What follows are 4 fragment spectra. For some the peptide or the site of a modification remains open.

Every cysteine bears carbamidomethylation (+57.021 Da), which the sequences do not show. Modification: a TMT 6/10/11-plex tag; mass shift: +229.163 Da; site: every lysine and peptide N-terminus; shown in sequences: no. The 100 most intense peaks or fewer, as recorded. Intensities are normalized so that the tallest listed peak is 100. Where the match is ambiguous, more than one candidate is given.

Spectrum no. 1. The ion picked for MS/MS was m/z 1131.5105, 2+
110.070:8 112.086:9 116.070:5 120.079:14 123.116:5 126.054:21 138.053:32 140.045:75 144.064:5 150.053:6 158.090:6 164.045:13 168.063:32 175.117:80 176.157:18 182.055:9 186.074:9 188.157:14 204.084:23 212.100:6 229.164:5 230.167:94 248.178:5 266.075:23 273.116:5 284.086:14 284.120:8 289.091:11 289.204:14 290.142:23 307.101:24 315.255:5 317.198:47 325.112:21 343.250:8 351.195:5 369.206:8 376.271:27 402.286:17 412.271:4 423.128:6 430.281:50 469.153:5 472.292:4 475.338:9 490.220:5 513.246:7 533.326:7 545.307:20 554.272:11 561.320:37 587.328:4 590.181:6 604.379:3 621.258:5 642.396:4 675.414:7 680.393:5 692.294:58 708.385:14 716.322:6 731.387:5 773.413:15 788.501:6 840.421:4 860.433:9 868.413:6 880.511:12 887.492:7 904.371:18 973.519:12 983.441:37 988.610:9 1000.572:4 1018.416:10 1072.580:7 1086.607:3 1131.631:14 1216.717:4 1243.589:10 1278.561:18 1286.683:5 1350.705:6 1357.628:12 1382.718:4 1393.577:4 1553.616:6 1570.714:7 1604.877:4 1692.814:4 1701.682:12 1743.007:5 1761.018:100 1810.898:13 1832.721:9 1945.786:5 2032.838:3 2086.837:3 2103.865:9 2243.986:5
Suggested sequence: SLMFCDFLNPDAMAEDR with an M+1 precursor, probability 0.99
Bond coverage: 13 of 16; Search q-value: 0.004; Precursor neutral mass: 2261.006 Da (M+1 peak); Stretches of unproven order: F7-L8, P10-D11, A14-E15
Assigned peaks: 112.086 [imm. R-17], 120.079 [imm. F], 158.090 [y1-17], 175.117 [y1], 230.167 [cleaved tag], 273.116 [y2-17], 284.120 [int(PDA)], 289.204 [a1], 290.142 [y2], 317.198 [b1], 402.286 [a2], 412.271 [b2-18], 423.128 [int(FCD)], 430.281 [b2], 490.220 [y4], 533.326 [a3], 561.320 [b3], 621.258 [y5], 680.393 [a4], 692.294 [y6], 708.385 [b4], 840.421 [a5], 868.413 [b5], 904.371 [y8], 983.441 [b6], 1018.416 [y9], 1243.589 [b8], 1278.561 [y11], 1357.628 [b9], 1393.577 [y12], 1553.616 [y13]

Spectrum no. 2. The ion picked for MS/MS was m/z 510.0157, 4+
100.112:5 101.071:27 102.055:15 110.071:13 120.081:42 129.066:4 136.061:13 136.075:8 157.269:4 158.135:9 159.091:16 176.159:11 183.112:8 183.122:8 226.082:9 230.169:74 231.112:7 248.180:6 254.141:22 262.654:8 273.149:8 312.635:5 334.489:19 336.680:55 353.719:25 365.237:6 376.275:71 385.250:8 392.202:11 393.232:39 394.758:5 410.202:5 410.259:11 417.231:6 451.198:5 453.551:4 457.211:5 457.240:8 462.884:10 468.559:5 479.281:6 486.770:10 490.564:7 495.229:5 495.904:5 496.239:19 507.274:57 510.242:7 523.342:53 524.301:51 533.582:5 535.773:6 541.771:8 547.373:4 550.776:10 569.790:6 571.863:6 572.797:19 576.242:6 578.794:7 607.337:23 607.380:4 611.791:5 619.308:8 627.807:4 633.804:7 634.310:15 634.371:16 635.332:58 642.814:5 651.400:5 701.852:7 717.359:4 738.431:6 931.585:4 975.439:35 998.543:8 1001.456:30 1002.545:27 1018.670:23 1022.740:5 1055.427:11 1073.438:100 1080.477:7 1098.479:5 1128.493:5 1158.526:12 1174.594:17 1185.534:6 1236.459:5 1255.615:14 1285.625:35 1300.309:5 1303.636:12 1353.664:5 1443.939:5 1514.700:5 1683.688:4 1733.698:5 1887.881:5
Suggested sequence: YNQVEGDLISQFK + a potassium ion in place of a proton (+37.956 Da) (site open), probability 0.90
Precursor neutral mass: 2036.034 Da
Assigned peaks: 101.071 [imm. Q], 102.055 [imm. E], 120.081 [imm. F], 136.075 [imm. Y], 230.169 [cleaved tag], 365.237 [a1], 376.275 [y1], 393.232 [b1], 479.281 [a2], 507.274 [b2], 523.342 [y2], 550.776 [y7-17^2+], 578.794 [y8-18^2+], 607.337 [a3], 634.371 [y3-17], 635.332 [b3], 651.400 [y3], 738.431 [y4], 1055.427 [b7-18], 1073.438 [b7], 1174.594 [y8], 1285.625 [y9-18], 1303.636 [y9], 1514.700 [b11]

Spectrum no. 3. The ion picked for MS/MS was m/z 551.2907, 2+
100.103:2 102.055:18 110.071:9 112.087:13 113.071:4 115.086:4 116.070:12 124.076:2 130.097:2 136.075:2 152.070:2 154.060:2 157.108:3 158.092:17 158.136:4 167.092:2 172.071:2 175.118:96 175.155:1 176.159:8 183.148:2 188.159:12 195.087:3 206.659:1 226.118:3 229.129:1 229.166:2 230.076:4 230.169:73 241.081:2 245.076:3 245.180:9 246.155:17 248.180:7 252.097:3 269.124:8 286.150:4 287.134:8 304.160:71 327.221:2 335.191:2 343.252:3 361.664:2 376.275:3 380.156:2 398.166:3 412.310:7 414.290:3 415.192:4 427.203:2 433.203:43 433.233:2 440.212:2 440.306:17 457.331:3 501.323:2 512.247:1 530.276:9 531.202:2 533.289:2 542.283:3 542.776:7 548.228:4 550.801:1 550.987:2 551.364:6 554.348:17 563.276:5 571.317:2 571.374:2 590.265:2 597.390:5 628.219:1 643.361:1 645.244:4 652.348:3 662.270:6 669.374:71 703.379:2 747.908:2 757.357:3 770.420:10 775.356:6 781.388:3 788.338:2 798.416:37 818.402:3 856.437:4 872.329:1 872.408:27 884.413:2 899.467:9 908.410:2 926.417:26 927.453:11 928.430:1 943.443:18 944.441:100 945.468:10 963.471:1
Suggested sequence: PLNDEER, probability 0.99
Mass error: +0.3 ppm; Bond coverage: 6 of 6; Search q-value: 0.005; Precursor neutral mass: 1100.567 Da; Stretches of unproven order: none
Assigned peaks: 102.055 [imm. E], 112.087 [imm. R-17], 157.108 [y1-18], 158.092 [y1-17], 175.118 [y1], 230.076 [int(ND)], 230.169 [cleaved tag], 245.076 [int(DE)], 286.150 [y2-18], 287.134 [y2-17], 304.160 [y2], 327.221 [b1], 412.310 [a2], 415.192 [y3-18], 433.203 [y3], 440.306 [b2], 531.202 [y4-17], 542.283 [p-18^2+], 542.776 [p-17^2+], 548.228 [y4], 554.348 [b3], 645.244 [y5-17], 652.348 [b4-17], 662.270 [y5], 669.374 [b4], 770.420 [a5], 775.356 [y6], 781.388 [b5-17], 798.416 [b5], 899.467 [a6], 927.453 [b6]

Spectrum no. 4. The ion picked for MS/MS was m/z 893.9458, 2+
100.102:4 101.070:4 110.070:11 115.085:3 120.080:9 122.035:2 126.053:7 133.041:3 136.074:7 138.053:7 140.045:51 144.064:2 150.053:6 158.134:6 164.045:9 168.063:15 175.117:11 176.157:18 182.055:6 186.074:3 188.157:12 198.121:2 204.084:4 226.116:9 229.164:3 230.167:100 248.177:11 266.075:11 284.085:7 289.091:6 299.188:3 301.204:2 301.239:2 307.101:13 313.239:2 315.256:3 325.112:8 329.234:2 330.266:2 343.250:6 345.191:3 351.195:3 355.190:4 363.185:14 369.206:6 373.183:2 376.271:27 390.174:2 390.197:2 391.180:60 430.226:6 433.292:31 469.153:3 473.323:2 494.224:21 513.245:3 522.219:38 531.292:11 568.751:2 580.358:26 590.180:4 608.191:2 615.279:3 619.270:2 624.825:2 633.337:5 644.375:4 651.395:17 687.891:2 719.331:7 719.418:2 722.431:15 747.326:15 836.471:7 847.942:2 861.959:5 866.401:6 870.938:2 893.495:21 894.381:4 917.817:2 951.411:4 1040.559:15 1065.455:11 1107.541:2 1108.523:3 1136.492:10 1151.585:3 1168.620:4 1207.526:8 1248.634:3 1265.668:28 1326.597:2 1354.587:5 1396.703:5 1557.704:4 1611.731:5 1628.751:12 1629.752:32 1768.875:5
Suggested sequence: no peptide assigned
Precursor neutral mass: 1785.877 Da

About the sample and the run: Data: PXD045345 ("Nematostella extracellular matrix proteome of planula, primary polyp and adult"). The biological material was derived from Nematostella vectensis. Protease used: trypsin. Instrument of acquisition: Q Exactive.